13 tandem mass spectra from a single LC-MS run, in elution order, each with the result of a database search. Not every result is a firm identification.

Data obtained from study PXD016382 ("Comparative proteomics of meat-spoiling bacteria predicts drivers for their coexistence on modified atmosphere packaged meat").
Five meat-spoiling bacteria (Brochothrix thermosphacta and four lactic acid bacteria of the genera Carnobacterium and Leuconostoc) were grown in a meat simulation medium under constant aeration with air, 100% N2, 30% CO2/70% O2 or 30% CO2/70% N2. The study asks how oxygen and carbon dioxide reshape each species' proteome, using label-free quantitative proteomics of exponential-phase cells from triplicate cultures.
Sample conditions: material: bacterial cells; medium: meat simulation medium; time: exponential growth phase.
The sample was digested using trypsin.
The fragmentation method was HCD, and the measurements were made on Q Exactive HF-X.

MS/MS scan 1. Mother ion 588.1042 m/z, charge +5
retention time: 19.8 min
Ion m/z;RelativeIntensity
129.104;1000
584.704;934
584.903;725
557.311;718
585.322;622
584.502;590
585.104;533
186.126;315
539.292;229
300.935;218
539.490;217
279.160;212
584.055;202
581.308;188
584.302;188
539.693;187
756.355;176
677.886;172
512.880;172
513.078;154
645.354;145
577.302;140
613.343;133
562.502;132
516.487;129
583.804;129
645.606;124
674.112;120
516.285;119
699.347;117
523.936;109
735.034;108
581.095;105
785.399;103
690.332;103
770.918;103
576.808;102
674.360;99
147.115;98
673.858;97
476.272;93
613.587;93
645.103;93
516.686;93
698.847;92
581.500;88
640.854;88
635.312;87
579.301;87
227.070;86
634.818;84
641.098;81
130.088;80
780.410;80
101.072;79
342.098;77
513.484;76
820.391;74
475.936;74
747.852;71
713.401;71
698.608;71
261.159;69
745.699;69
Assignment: EDNQKRPAQSGGQN(deam)AGKPTQTGKPAQNK
Confidence: favoured
Competing matches: EDN(deam)QKRPAQSGGQNAGKPTQTGKPAQNK - outside chance
The peaks do not settle the modification site.
Interpreted peaks (first sequence):
ion	m/z
y1	147.115
y2	261.159
y5	557.311
y5++	279.160
y11++	585.322
y13++	677.886
y14++	713.401
y14+++	475.936
y15++	770.918
y26^5	539.292
b12++	634.818
b13++	698.847
b14++	756.355
b16++	820.391
y1-H2O	129.104
y1-NH3	130.088
y11-NH3++	576.808
y12-NH3++	640.854
b2-H2O	227.070
b3-NH3	342.098
b13-NH3++	690.332
precursor-H2O^5	584.502
precursor-NH3^5	584.704
imm. Q	101.072
y14+++ 13C	476.272
y26^5 13C	539.490
y26^5 13C2	539.693
precursor-NH3^5 13C	584.903
precursor-NH3^5 13C2	585.104
b13++ 13C	699.347

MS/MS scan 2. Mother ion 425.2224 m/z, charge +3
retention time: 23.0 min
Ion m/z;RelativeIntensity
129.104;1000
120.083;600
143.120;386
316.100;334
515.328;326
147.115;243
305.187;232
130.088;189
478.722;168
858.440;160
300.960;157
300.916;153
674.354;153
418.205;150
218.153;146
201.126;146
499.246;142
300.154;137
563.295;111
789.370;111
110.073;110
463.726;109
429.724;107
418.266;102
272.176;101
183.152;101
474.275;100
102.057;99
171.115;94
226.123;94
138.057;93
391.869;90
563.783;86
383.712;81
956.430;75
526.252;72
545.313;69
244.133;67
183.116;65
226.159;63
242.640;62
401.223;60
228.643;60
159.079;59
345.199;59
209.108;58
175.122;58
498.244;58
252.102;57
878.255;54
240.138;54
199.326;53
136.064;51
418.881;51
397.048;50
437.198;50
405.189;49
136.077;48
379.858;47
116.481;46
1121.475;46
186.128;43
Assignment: FKAHDENNVAK at M+1
Confidence: secure
Calculated monoisotopic mass: 1271.6258 Da | Bonds covered: 9 of 10 | Order taken from the database: none
Interpreted peaks:
ion	m/z
y1	147.115
y2	218.153
y5	545.313
y6	674.354
y8++	463.726
y9++	499.246
y10++	563.295
b4++	242.640
b5++	300.154
b8	956.430
b8++	478.722
y1-H2O	129.104
y1-NH3	130.088
y2-NH3	201.126
precursor-H2O+++	418.881
imm. E	102.057
imm. H	110.073
imm. F	120.083

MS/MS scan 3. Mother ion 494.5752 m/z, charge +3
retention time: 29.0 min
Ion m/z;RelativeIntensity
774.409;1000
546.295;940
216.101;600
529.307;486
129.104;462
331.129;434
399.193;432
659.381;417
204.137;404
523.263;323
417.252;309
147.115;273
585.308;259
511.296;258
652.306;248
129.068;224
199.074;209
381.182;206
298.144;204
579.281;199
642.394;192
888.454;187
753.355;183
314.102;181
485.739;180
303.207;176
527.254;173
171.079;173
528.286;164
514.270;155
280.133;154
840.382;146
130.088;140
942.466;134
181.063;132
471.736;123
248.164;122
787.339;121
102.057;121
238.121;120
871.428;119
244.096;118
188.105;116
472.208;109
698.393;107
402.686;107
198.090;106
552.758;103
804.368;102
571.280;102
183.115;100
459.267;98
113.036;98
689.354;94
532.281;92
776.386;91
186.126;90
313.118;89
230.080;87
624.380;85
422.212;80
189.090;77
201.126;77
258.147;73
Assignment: D(-h2o)QVSQDEIAHETK
Confidence: outside chance
Competing matches: DQVS(-h2o)QDEIAHETK - outside chance
The peaks do not settle the modification site.
Interpreted peaks (first sequence):
ion	m/z
y1	147.115
y2	248.164
y4	514.270
y5	585.308
y6	698.393
y8	942.466
y8++	471.736
y10++	579.281
y1-H2O	129.104
y1-NH3	130.088
y9-NH3++	527.254
a2	198.090
imm. E	102.057

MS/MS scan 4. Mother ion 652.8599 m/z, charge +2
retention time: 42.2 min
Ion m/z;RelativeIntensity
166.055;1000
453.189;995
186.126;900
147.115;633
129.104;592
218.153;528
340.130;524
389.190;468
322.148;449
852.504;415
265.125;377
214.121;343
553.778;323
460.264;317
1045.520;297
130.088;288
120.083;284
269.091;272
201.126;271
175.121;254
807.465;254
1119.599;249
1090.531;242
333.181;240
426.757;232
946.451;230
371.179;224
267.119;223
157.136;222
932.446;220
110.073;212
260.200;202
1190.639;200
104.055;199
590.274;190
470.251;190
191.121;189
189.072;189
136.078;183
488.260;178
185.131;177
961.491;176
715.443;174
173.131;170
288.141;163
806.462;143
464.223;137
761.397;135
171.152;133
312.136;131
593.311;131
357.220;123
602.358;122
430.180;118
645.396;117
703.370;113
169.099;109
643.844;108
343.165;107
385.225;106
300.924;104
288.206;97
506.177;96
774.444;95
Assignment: NGN(-nh3)AIHIENVIK
Confidence: outside chance
Competing matches: N(-nh3)GNAIHIENVIK - outside chance
The peaks do not settle the modification site.
Interpreted peaks (first sequence):
ion	m/z
y1	147.115
y2	260.200
y5	602.358
y6	715.443
y7	852.504
y7++	426.757
b3	269.091
b4	340.130
b6	590.274
b9	946.451
b10	1045.520
y1-H2O	129.104
y1-NH3	130.088
a4	312.136
int. ENV	343.165
imm. H	110.073

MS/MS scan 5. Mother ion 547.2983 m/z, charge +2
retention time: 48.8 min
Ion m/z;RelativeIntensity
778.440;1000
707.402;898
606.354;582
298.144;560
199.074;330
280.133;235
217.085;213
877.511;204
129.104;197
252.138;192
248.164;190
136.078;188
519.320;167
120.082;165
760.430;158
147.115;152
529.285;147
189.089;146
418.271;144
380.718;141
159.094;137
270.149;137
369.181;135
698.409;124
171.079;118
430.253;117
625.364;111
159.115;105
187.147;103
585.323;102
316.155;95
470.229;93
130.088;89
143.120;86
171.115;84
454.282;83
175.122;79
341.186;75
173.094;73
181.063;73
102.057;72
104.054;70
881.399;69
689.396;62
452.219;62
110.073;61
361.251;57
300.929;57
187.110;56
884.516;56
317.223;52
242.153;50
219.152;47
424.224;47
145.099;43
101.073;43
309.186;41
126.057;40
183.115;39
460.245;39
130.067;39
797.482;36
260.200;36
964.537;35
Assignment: ESVATSTGLTK
Confidence: secure
Calculated monoisotopic mass: 1092.5663 Da | Bonds covered: 10 of 10 | Cleavage: one end was not made by the enzyme | Order taken from the database: none
Interpreted peaks:
ion	m/z
y1	147.115
y2	248.164
y3	361.251
y4	418.271
y5	519.320
y6	606.354
y7	707.402
y8	778.440
y9	877.511
y10	964.537
b2	217.085
b3	316.155
y1-H2O	129.104
y1-NH3	130.088
y7-H2O	689.396
y8-H2O	760.430
y8-H2O++	380.718
y9-H2O++	430.253
b2-H2O	199.074
b3-H2O	298.144
b4-H2O	369.181
b5-H2O	470.229
a1	102.057
a2	189.089
int. VA-CO	143.120
int. AT-CO	145.099
int. SV-CO	159.115
int. VA	171.115
int. AT	173.094
int. SV	187.110

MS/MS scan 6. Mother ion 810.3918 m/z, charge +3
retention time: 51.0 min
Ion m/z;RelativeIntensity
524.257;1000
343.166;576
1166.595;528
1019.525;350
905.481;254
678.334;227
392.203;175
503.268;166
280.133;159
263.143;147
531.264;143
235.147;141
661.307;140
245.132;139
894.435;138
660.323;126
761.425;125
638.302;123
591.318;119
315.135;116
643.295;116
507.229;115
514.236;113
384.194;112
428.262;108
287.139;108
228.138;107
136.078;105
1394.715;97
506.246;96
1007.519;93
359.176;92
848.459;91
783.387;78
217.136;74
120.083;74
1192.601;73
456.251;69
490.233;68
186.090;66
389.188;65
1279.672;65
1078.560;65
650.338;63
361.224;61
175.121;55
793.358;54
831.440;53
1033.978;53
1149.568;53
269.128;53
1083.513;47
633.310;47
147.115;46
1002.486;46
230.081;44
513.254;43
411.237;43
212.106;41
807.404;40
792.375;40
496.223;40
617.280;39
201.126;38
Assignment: VYVAANM(ox)VTHEGDEIGAGEFFR at M+1
Confidence: uncertain
Interpreted peaks:
ion	m/z
y1	175.121
y7	783.387
y7++	392.203
y19++	1033.978
y20++	1083.513
b2	263.143
y5-NH3	638.302
b2-H2O	245.132
a2	235.147
imm. F	120.083
imm. Y	136.078

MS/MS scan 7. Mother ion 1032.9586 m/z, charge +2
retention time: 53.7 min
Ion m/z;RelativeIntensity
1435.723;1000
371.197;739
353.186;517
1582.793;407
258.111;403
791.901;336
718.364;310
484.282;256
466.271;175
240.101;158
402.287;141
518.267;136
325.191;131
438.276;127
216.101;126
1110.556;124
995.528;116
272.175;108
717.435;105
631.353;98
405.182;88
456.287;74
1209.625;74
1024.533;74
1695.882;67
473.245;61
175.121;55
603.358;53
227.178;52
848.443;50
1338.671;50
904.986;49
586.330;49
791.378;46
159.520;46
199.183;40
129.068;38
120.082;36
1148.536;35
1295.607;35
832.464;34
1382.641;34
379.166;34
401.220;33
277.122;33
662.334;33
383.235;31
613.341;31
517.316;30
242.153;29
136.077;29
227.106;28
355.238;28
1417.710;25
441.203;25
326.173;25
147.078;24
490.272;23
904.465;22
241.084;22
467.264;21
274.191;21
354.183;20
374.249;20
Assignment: TNYSDTSFDEIENFEPR at M+1
Confidence: probable
Calculated monoisotopic mass: 2062.8756 Da | Bonds covered: 11 of 16 | Order taken from the database: T1-N2, S4-T6, D9-E10, N13-F14
Interpreted peaks:
ion	m/z
y1	175.121
y2	272.175
y3	401.220
y5	662.334
y6	791.378
y7	904.465
y9	1148.536
y10	1295.607
y11	1382.641
b2	216.101
b3	379.166
imm. F	120.082
imm. Y	136.077

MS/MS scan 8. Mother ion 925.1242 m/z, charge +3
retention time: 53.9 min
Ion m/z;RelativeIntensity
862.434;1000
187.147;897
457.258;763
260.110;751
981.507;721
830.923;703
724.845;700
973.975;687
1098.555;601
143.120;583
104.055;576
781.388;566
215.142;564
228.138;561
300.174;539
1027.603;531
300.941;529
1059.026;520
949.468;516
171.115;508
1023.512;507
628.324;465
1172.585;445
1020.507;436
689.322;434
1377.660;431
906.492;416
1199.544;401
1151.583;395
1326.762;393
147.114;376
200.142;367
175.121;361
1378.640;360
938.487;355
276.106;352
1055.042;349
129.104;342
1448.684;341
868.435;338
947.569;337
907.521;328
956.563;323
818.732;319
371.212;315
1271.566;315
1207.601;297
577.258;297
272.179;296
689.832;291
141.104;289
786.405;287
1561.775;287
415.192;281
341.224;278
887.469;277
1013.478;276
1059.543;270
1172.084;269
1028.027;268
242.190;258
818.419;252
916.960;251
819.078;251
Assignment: GIMQM(ox)SFSTIVLAGDNAASPHGNPGQR at M+1
Confidence: probable
Calculated monoisotopic mass: 2771.3119 Da | Bonds covered: 16 of 26 | Order taken from the database: G1-I2, M3-Q4, S8-T9, G14-A17, P20-H21, G22-N23, P24-Q26
Interpreted peaks:
ion	m/z
y1	175.121
y4	457.258
y6	628.324
y8	862.434
y9	949.468
y10	1020.507
y14++	689.322
y15	1448.684
y15++	724.845
y16	1561.775
y16++	781.388
y17++	830.923
y18++	887.469
y20++	981.507
y21++	1055.042
y22++	1098.555
y23++	1172.084
b2	171.115
b5	577.258
a2	143.120
int. VLAG	341.224
imm. M	104.055
y23++ 13C	1172.585

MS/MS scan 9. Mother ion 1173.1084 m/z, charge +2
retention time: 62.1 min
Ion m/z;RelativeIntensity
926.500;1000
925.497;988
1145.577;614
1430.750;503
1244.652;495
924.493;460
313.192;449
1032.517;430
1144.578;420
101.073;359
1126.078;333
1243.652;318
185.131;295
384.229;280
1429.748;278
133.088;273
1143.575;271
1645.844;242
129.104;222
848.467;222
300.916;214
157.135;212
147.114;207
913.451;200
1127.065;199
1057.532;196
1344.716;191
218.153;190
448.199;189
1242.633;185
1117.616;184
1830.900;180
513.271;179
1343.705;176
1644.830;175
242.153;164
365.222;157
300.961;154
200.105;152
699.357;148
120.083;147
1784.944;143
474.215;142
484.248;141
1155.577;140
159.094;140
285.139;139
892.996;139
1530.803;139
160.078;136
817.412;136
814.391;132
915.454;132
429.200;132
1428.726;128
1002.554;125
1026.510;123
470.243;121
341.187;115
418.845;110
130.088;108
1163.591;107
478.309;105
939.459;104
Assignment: IAEDMPLQ(deam)TDISVLYALGEHK at M+1
Confidence: uncertain
Interpreted peaks:
ion	m/z
y1	147.114
y4	470.243
y7	817.412
y12	1344.716
y16	1784.944
b2	185.131
b4	429.200
y1-H2O	129.104
y1-NH3	130.088
y13-NH3	1428.726
a2	157.135
precursor-H2O++	1163.591

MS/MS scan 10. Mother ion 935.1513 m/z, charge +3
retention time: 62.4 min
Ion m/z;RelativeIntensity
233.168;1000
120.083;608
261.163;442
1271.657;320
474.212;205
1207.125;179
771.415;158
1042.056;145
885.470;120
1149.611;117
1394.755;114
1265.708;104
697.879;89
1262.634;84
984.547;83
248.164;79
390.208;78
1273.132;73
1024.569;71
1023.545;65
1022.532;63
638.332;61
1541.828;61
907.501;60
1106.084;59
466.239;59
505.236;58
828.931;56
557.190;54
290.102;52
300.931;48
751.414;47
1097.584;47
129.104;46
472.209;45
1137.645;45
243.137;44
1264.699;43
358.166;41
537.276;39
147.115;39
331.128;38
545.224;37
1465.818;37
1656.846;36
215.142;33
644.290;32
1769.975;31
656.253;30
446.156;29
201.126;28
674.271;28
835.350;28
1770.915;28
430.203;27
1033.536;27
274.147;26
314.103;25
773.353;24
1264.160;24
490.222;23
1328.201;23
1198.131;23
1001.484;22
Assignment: FLQ(deam)DSQDVVLDFPFKDGVLTASMTK at M+1
Confidence: probable
Calculated monoisotopic mass: 2801.3833 Da | Bonds covered: 18 of 24 | Order taken from the database: F1-L2, P13-K15, G17-V18, S22-M23
Interpreted peaks:
ion	m/z
y1	147.115
y2	248.164
y4	466.239
y5	537.276
y6	638.332
y7	751.414
y9	907.501
y10	1022.532
y13	1394.755
y13++	697.879
y14	1541.828
y14++	771.415
y15	1656.846
y15++	828.931
y16++	885.470
y18++	984.547
y19++	1042.056
y20++	1106.084
y21++	1149.611
y22++	1207.125
b2	261.163
b3	390.208
b4	505.236
b7	835.350
y1-H2O	129.104
y19-NH3++	1033.536
y20-NH3++	1097.584
y23-H2O++	1262.634
a2	233.168
int. LT	215.142
int. LQ(deam)	243.137
int. DSQ	331.128
int. LQ(deam)D	358.166
int. DSQD	446.156
imm. F	120.083
y10 13C	1023.545

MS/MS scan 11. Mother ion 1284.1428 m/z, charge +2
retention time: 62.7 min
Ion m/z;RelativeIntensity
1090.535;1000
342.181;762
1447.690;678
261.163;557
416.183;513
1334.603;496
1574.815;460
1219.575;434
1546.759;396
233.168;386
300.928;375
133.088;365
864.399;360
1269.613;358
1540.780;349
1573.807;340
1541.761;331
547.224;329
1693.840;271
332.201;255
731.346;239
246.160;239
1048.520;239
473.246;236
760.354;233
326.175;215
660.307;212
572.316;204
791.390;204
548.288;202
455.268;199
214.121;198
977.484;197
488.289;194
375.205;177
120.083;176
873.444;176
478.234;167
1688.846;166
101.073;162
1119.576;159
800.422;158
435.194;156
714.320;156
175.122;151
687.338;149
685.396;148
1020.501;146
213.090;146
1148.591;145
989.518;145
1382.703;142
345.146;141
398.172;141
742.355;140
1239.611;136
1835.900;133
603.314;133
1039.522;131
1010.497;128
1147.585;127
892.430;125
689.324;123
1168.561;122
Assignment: IFATDPDLFVLDEPTTGMDIEAR at M+1
Confidence: secure
Calculated monoisotopic mass: 2565.2309 Da | Bonds covered: 17 of 22 | Order taken from the database: I1-F2, T4-D7, G17-M18
Interpreted peaks:
ion	m/z
y1	175.122
y2	246.160
y3	375.205
y4	488.289
y5	603.314
y7	791.390
y8	892.430
y10	1090.535
y11	1219.575
y12	1334.603
y13	1447.690
y14	1546.759
y15	1693.840
b2	261.163
b3	332.201
b7	760.354
b8	873.444
b10	1119.576
b14	1573.807
b7-H2O	742.355
a2	233.168
int. DP	213.090
int. PDL	326.175
int. FATD	435.194
int. PDLF	473.246
int. PDLFV	572.316
int. PDLFVL	685.396
imm. F	120.083
b14 13C	1574.815

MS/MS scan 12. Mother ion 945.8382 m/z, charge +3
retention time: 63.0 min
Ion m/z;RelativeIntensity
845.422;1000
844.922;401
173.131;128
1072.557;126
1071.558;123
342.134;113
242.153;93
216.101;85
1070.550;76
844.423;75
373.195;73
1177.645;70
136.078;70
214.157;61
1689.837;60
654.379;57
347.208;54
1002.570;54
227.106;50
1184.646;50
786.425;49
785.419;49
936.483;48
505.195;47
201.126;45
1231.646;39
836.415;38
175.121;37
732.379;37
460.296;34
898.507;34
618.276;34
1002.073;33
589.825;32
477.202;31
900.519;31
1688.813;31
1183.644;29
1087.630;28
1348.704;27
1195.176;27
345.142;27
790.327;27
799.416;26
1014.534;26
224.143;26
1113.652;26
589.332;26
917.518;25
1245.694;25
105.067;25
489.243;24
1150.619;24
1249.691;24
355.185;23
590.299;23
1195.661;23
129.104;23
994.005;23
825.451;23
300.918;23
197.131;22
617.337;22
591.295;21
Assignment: SQETGGTGLGLAIAQ(deam)SIVTLHGGYIYAR at M+1
Confidence: probable
Calculated monoisotopic mass: 2833.4610 Da | Bonds covered: 13 of 27 | Order taken from the database: S1-Q2, G5-T7, G8-L9, G10-L11, A14-I17, T19-L20, G22-A27
Interpreted peaks:
ion	m/z
y1	175.121
y7	799.416
y8	936.483
y10	1150.619
y11	1249.691
y15++	825.451
y17++	917.518
y19++	1002.570
y21++	1087.630
y24++	1195.176
y25++	1245.694
b2	216.101
b3	345.142
b12	1072.557
imm. Y	136.078

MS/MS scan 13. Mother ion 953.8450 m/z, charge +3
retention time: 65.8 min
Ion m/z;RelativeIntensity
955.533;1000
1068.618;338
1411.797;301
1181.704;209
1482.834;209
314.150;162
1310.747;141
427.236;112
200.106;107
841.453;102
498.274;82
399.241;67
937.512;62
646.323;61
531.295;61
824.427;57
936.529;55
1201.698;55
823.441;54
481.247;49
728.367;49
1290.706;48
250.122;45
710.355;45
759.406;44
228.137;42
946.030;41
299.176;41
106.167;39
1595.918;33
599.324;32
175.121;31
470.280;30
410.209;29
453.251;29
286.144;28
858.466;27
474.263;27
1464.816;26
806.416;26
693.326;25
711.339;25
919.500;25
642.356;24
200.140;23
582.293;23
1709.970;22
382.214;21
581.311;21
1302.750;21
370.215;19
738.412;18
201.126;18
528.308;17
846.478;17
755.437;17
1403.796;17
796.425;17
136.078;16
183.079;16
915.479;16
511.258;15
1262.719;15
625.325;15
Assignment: DLGVFVDIGLPDKEMVVSLDELPTEK at M+1
Confidence: outside chance
Competing matches: QGVKVSNQILSDLSKLVSC(cam)VNEQANK at M+1 - outside chance
The fragments do not clearly separate these candidates.
Interpreted peaks (first sequence):
ion	m/z
y4	474.263
y16++	915.479
b3	286.144
b7-H2O	728.367
b8-H2O	841.453
b15-H2O++	806.416
a2	201.126